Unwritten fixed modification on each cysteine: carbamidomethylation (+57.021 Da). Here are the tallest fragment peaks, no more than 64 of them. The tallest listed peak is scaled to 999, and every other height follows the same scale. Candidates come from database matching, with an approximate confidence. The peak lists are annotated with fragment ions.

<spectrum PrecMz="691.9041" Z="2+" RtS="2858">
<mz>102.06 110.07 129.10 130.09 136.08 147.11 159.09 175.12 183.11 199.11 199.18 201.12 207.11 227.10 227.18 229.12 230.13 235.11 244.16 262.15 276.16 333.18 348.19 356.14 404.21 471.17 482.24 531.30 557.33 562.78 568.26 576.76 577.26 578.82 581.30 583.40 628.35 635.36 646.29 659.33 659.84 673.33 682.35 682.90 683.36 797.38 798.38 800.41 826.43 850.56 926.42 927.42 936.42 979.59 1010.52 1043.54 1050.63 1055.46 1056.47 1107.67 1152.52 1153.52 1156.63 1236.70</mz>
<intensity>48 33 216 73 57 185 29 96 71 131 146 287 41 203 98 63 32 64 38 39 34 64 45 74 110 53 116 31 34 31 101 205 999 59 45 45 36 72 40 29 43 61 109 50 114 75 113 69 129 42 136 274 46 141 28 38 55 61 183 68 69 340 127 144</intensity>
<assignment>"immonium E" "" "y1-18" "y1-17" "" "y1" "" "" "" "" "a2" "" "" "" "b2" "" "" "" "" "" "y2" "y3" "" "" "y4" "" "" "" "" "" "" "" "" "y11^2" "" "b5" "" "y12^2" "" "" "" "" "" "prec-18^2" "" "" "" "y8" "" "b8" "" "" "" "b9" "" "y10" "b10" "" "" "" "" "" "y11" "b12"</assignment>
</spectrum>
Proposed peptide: IILSRPAVEAGEK
How sure: 99%
Not ruled out: none close
Modified residues: none | Elemental formula: C61H107N17O19 | Cleavages seen: 9 of 12 | Residues the ladder does not order: S4-R5, P6-V8
Likely also present: EVPEEDTVGYSR (2+), giving y1 175.12, b2 229.12, y2 262.15, y4 482.24, y5 581.30, y6 682.35, y7 797.38, y8 926.42, y9 1055.46, y10 1152.52

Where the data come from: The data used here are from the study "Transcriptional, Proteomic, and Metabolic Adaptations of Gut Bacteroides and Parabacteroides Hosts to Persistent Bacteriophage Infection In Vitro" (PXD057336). The protein sample was treated with trypsin for digestion. Acquisition: HCD on Orbitrap Exploris 480.